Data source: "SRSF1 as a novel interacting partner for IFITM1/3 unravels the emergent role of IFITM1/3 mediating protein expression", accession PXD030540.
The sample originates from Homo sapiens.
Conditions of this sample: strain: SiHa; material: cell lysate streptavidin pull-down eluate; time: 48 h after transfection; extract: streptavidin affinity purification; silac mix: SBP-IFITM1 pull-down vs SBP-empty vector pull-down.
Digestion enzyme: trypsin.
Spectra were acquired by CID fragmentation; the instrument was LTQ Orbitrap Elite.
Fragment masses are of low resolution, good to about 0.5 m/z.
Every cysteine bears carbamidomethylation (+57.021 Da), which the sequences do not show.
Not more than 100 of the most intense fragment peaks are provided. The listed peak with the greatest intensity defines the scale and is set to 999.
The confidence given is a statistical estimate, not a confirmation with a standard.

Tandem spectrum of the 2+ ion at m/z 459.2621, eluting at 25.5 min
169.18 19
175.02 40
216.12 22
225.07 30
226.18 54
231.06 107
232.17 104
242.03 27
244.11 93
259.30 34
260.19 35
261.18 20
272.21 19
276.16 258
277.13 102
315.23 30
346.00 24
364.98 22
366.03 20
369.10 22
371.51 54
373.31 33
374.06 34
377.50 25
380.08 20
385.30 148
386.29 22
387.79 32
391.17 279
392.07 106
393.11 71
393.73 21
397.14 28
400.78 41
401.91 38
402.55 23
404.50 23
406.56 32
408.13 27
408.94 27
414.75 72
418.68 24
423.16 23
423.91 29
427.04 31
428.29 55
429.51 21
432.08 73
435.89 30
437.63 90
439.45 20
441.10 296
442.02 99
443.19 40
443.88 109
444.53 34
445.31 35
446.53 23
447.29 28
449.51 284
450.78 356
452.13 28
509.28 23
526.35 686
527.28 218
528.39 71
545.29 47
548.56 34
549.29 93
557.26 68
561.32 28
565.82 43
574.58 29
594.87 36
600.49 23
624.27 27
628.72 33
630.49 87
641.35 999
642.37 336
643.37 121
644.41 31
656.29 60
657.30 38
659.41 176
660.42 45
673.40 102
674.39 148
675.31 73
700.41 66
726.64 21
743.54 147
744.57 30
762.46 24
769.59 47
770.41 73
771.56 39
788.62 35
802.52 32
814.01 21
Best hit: RSERIEK
How sure: 0.75
Peaks accounted for: 216.12 a2; 226.18 b2-H2O; 244.11 b2; 276.16 y2; 373.31 b3; 545.29 y4; 674.39 y5; 675.31 y5 isotope